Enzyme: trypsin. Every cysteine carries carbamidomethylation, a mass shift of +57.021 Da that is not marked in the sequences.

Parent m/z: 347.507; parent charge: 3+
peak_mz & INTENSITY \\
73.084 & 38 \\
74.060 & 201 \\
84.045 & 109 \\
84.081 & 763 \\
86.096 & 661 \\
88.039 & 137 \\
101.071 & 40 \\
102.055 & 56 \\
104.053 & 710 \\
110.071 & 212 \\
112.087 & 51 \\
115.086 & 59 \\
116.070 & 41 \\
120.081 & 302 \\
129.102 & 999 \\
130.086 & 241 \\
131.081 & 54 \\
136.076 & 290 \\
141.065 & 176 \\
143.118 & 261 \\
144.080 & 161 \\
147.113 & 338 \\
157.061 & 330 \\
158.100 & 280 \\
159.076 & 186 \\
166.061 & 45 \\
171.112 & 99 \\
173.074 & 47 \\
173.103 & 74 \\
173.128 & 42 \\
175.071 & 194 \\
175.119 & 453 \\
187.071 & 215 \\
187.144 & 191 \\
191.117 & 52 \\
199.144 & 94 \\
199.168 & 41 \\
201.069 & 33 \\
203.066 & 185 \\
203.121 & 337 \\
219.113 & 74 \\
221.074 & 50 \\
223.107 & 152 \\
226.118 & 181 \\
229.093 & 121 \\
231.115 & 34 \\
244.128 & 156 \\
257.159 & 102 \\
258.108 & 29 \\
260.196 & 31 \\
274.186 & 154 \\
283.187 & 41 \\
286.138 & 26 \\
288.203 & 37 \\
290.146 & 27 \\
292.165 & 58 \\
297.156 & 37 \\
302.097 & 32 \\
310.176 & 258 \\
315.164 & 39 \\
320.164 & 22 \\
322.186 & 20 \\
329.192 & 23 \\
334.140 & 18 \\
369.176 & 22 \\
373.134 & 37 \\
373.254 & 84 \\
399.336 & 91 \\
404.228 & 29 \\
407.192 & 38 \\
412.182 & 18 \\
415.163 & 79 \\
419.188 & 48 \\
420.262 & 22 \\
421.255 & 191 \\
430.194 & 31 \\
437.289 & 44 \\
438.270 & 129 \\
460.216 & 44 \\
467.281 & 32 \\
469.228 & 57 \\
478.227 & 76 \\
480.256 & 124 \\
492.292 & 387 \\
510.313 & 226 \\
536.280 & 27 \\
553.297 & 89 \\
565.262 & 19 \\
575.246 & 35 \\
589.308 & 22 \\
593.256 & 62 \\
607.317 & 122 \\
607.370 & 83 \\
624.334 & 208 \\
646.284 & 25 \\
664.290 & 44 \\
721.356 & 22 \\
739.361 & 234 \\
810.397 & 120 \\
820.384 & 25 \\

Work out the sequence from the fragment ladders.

At charge 3+, a precursor m/z of 347.507 gives a neutral mass of 1039.499 Da.

y ions, from the C-terminus, starting at water plus a proton (19.018):
y1 147.113: +128.095 = K
y2 310.176: +163.063 = Y
y3 438.270: +128.094 = K
y4 553.297: +115.027 = D
y5 624.334: +71.037 = A
y6 739.361: +115.027 = D
y7 810.397: +71.036 = A
End of the y ladder to MH+: 230.11 = maybe E + T, or M + V; order not shown

Combined: <230.11>ADADKYK. These steps give only the mass of each gap.

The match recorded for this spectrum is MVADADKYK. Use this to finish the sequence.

- MV: calculated 230.109, observed 230.11
The whole peptide comes to 1039.501 Da, against 1039.499 measured.

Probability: 99%
Ion assignments: 74.060 is y(1)++ | 84.081 is immonium K-NH3 | 88.039 is immonium D | 104.053 is immonium M | 129.102 is y(1)-H2O+ | 130.086 is y(1)-NH3+ | 136.076 is immonium Y | 147.113 is y(1)+ | 203.121 is a(2)+ | 231.115 is b(2)+ | 258.108 is int. ADA | 286.138 is int. VAD | 292.165 is y(2)-H2O+ | 302.097 is int. DAD | 310.176 is y(2)+ | 315.164 is int. ADK | 373.134 is int. ADAD | 407.192 is int. DKY | 420.262 is y(3)-H2O+ | 430.194 is int. DADK | 438.270 is y(3)+ | 478.227 is int. ADKY | 553.297 is y(4)+ | 624.334 is y(5)+ | 721.356 is y(6)-H2O+ | 739.361 is y(6)+ | 810.397 is y(7)+